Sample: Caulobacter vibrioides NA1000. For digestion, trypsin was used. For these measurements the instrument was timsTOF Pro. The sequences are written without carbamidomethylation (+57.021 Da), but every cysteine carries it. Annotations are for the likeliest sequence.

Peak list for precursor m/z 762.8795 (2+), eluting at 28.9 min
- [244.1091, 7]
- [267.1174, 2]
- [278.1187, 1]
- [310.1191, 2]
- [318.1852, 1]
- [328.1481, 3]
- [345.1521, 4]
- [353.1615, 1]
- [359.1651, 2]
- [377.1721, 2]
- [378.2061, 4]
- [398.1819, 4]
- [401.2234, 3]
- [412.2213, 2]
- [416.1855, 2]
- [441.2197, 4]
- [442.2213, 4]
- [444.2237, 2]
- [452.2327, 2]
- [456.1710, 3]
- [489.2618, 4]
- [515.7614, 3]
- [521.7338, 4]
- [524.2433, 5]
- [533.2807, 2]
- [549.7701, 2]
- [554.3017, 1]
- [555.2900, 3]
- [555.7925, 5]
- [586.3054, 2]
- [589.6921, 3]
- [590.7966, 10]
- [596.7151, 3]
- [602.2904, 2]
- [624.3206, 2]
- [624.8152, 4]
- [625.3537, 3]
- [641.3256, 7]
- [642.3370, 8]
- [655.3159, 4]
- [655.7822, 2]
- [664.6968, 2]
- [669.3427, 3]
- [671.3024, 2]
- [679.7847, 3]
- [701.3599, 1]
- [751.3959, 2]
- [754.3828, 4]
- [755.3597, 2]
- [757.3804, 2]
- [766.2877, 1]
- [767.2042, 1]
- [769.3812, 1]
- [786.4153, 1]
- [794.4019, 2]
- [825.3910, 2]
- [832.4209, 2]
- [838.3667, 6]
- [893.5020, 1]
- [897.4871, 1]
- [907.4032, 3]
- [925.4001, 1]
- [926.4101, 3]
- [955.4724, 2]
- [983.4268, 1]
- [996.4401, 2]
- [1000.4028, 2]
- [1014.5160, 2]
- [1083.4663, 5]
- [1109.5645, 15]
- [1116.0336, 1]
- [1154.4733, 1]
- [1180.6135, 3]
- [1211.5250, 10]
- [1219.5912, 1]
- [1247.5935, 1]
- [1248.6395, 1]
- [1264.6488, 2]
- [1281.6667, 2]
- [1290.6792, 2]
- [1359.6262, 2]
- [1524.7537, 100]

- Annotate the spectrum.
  {"y3": 441.2197, "y4": 554.3017, "y6": 769.3812, "y7": 897.4871, "y9": 1109.5645, "y9++": 555.2900, "y10": 1180.6135, "y10++": 590.7966, "y11": 1281.6667, "y11++": 641.3256, "b2": 244.1091, "b3": 345.1521, "b4": 416.1855, "b11": 1247.5935, "y11-NH3": 1264.6488, "b4-H2O": 398.1819, "precursor": 1524.7537}

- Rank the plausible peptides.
  GWTAPDKNTLYMK (0.99)